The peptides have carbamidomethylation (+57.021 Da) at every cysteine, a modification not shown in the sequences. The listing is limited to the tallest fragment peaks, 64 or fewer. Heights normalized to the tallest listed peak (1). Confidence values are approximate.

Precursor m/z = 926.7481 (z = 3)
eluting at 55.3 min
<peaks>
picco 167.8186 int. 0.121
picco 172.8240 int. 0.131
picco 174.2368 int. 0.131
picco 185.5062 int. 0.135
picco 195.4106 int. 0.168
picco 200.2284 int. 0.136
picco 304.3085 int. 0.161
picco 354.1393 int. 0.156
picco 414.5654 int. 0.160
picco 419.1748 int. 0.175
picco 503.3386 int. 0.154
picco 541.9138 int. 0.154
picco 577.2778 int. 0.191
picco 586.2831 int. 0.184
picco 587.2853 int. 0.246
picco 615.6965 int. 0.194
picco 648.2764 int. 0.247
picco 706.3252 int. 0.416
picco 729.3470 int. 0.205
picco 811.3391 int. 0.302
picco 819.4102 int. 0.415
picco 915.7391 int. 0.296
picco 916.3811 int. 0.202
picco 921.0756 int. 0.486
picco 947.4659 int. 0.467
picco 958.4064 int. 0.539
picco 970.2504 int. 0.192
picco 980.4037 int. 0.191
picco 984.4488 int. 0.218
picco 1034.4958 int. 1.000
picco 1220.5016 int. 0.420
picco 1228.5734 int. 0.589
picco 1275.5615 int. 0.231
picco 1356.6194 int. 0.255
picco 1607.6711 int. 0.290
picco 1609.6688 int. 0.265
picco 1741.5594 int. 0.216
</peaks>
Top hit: M(+15.99)VAFS(-18.01)NYFFDTTQGHSQINGCTVR 80%; other 20%
Assignments: 706.3252 y_6, 819.4102 y_7, 947.4659 y_8, 1034.4958 y_9, 586.2831 y_10 2+, 1228.5734 y_11, 1356.6194 y_12, 729.3470 y_13 2+, 984.4488 y_17 2+, 648.2764 b_6, 811.3391 b_7, 958.4064 b_8, 1220.5016 b_10, 1607.6711 b_14, 916.3811 b_16 2+, 980.4037 b_17 2+, 577.2778 y_10-H2O 2+, 921.0756 precursor-NH3 3+

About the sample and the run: Proteins were subjected to digestion with trypsin. Instrument and fragmentation method: Orbitrap Fusion Lumos, HCD.